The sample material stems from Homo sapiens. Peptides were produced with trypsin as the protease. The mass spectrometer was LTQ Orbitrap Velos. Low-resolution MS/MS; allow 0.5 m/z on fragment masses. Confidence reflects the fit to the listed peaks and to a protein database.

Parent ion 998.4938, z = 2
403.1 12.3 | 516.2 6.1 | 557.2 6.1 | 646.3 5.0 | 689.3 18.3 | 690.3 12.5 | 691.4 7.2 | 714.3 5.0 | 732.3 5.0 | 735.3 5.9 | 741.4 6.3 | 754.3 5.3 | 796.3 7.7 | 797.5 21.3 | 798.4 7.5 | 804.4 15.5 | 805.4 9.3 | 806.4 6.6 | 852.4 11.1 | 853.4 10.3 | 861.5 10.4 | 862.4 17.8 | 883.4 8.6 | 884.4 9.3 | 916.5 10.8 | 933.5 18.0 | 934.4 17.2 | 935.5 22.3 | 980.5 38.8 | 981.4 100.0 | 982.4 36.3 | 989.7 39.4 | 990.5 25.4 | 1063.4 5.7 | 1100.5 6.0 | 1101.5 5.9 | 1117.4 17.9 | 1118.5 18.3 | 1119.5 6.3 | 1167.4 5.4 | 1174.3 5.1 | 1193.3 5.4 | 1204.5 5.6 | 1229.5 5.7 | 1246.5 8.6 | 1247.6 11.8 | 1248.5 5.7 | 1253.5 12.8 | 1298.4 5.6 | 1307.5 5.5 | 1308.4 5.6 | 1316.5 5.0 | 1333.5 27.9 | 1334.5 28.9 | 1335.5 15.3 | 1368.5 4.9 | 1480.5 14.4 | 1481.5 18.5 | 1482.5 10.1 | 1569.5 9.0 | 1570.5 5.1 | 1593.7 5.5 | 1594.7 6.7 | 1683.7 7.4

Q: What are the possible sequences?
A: C[Carbamidomethyl]LELFSELAEDK[Label:2H(4)]ENYK[Label:2H(4)]
Confidence: firm

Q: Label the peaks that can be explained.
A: 989.7 is precursor-H2O^2+; 1334.5 is y11 iso1; 1333.5 is y11; 797.5 is y13^2+; 689.3 is y5; 933.5 is y7; 1117.4 is y9; 804.4 is y6; 403.1 is b3; 916.5 is y7-NH3; 805.4 is y6 iso1; 1246.5 is y10; 1594.7 is y13 iso1; 516.2 is b4; 557.2 is y4; 1100.5 is y9-NH3; 1229.5 is y10-NH3; 1063.4 is b9; 1308.4 is b11 iso1; 1307.5 is b11; 1593.7 is y13; 732.3 is b6-H2O

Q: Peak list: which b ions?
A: b3, b4, b9 and b11.

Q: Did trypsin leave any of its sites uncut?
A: Zero missed sites.

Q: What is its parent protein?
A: Heat shock protein HSP 90-beta (HSP90AB1, P08238), residues 412 to 427.